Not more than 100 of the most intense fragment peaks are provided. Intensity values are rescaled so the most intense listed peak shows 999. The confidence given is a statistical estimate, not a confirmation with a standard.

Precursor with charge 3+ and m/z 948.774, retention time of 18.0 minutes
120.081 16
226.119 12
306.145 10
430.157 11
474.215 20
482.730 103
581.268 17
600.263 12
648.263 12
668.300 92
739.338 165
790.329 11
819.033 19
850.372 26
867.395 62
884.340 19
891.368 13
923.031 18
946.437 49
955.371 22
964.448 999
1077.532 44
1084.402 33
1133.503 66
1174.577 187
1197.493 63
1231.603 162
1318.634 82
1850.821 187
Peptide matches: {"TGFSDGTEAKPSNFSSGPLPQASGFSDR": "fairly confident"}
Explained intensity: 81%; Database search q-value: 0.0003; Measured neutral mass: 2843.300 Da
Fragment matches:
y9	964.448
y11	1174.577
y7	739.338
y12	1231.603
y9²⁺	482.730
y6	668.300
y13	1318.634
y8	867.395
y9-H2O	946.437
y10	1077.532
y8-NH3	850.372
y9-NH3²⁺	474.215
y5	581.268
imm F	120.081
b7-H2O	648.263
internal-PQ	226.119
b3	306.145

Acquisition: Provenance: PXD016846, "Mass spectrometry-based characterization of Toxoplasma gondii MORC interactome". The study's record names Toxoplasma gondii RH and Toxoplasma gondii PRU. Experimental condition: genotype: HA-Flag-tagged MORC, ku80 knockout; material: parasite cell extract, affinity purified eluate gel band; treatment: anti-FLAG pull-down of MORC. The digesting enzyme was trypsin.